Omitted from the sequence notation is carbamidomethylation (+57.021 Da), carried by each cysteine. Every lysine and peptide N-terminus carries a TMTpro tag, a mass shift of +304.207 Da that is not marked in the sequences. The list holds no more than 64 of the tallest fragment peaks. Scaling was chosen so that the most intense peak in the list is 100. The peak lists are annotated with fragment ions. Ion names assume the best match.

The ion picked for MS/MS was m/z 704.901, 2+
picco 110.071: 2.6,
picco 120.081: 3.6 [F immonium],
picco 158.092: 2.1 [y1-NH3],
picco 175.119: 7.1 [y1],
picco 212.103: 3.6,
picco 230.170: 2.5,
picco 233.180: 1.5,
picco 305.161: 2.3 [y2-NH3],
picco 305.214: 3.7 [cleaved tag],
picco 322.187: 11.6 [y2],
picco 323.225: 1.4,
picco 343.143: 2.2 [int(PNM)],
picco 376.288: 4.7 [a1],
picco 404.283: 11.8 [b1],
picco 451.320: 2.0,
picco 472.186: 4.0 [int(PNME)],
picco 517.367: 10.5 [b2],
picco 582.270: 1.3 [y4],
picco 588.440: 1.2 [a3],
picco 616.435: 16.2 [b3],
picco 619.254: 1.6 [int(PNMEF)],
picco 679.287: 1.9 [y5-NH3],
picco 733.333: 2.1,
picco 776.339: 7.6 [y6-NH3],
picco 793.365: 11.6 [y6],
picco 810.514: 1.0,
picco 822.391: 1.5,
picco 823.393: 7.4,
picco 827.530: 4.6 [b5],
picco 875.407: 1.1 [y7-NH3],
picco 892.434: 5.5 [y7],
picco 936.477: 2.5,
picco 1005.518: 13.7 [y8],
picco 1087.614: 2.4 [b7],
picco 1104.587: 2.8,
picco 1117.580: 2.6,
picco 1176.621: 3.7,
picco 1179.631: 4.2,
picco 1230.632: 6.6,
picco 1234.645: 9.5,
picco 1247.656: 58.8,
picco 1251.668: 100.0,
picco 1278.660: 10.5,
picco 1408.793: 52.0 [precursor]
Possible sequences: {"VIVPNMEFR": "99%"}
Modifications: only the fixed ones
Elemental formula: C58[13C]7H106N14[15N]2O16S
Calculated mass: 1407.7869 Da
Protein's organism: Rattus norvegicus
Precursor neutral mass: 1407.787 Da
Order not fixed by the main ion series: P4-N5, M6-E7

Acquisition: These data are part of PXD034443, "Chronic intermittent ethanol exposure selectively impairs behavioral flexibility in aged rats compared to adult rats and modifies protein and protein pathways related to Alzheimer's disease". The sample is from Rattus norvegicus. Conditions of this sample: material: hippocampus; time: aged (70 weeks old at start); tmt mix: ethanol gavage and water gavage rats; fraction: 11. Digested with trypsin. Which instrument? Q Exactive HF.